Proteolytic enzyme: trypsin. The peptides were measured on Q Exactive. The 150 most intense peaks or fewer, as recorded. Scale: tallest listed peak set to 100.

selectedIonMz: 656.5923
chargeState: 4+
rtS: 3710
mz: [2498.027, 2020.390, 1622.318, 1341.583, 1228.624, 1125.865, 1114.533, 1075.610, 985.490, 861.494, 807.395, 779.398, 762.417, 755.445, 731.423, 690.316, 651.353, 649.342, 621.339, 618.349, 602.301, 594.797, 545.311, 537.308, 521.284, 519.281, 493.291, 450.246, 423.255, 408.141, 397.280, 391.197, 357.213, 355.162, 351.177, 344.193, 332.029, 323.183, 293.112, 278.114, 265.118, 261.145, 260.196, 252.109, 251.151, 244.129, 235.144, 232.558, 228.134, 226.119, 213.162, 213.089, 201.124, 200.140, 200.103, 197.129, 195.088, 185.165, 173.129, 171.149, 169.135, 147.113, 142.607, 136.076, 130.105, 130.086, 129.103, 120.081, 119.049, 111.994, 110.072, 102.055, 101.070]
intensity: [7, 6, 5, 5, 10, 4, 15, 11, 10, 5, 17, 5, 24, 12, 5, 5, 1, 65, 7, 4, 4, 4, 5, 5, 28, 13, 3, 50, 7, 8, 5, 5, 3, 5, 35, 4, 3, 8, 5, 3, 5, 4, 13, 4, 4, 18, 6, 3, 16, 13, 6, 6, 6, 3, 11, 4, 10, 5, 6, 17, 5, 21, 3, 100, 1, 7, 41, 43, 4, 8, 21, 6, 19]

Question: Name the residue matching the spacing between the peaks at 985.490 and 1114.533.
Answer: The distance between the peaks is 129.043, which fits the residue mass of glutamate (E), 129.043.

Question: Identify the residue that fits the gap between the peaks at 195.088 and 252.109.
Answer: It works out to 57.021, which fits glycine (G) (residue mass 57.021).

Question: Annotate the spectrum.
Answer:
101.070 imm. Q
102.055 imm. E
110.072 imm. H
129.103 y1-H2O
130.086 y1-NH3
130.105 y1-H2O isotope
136.076 imm. Y
147.113 y1
185.165 int(LV-CO)
195.088 b2
200.103 int(AQ)
200.140 int(LN-CO)
213.162 int(LV)
228.134 int(LN)
244.129 int(DK)
252.109 b3
260.196 y2
261.145 b6 2+
265.118 int(YE-CO)
278.114 int(NY)
293.112 int(YE)
323.183 a4
351.177 b4
357.213 int(DKI)
391.197 int(YLN)
408.141 int(YED)
423.255 y3
450.246 b5
493.291 a6
521.284 b6
537.308 y4
649.342 b7
762.417 b8
861.494 b9
985.490 y8
1114.533 y9

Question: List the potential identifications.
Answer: HGGVVAQLVYEDKIEGDYLNYLK
Probability: 99%

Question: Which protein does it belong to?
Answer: Probable cytosol aminopeptidase (pepA, S5ZYP5, Treponema pedis), residues 8 to 30.

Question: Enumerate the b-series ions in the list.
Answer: b2, b3, b4, b5, b6, b7, b8 and b9.

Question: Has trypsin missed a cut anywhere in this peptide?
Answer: 1 (after K13).